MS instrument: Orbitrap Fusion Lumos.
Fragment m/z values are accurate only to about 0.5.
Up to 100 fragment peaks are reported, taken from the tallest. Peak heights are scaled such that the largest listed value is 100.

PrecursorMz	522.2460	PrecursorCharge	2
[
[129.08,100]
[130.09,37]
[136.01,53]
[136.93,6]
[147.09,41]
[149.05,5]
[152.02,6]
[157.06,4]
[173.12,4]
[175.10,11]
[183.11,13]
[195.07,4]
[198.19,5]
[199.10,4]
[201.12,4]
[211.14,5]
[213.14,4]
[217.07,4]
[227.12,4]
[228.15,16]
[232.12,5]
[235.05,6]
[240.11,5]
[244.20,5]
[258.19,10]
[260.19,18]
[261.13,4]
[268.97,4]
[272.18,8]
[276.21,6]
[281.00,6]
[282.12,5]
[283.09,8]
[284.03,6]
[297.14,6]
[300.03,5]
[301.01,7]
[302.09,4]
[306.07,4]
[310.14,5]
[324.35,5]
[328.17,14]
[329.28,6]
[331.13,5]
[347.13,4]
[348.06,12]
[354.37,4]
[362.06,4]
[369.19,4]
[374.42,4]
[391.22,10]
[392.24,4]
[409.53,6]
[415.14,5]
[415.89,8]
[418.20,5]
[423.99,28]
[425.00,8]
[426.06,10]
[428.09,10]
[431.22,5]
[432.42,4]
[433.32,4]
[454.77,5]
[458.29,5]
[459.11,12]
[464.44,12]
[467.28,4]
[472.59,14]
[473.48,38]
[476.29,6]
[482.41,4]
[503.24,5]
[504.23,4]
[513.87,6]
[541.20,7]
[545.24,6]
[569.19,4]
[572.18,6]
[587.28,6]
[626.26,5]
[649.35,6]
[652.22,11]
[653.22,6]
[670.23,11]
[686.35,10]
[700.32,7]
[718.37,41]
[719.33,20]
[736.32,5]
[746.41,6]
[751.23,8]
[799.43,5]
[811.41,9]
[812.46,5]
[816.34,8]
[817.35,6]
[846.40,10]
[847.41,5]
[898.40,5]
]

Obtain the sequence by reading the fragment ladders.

Given a precursor m/z of 522.2460 and a charge of 2+, the neutral mass equals 1042.477 Da.

In the y series, reading runs from the C-terminus and begins at water plus a proton (19.018):
y1 147.09: +128.07 = K/Q
y2 260.19: +113.10 = L/I
y3 391.22: +131.03 = M
y5 649.35: +258.13 = perhaps E + E
y ion 816.34: +166.99 = residues not identified by this step
How far from the last y ion to MH+? 227.14 = a gap (could be A + R, or K/Q + V, or L/I + N, in either order)

That gives [227.14][166.99][258.13]ML(K/Q); these steps do not settle the rest. I and L are not distinguished.

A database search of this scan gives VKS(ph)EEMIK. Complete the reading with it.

VK accounts for the 227.14 gap (calc. 227.163).
S(ph) accounts for the 166.99 gap (calc. 166.998).
EE accounts for the 258.13 gap (calc. 258.085).
The peptide's calculated mass is 1042.477 Da.

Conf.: 99%
Peaks accounted for:
129.08: y1-18
147.09: y1
211.14: b2-17
228.15: b2
260.19: y2
297.14: b3-98
391.22: y3
423.99: y7-98^2+
426.06: b4-98
473.48: precursor-98^2+
503.24: y4-17
649.35: y5
686.35: b6-98
718.37: y6-98
719.33: y6-98 iso1
799.43: b7-98
816.34: y6
846.40: y7-98
847.41: y7-98 iso1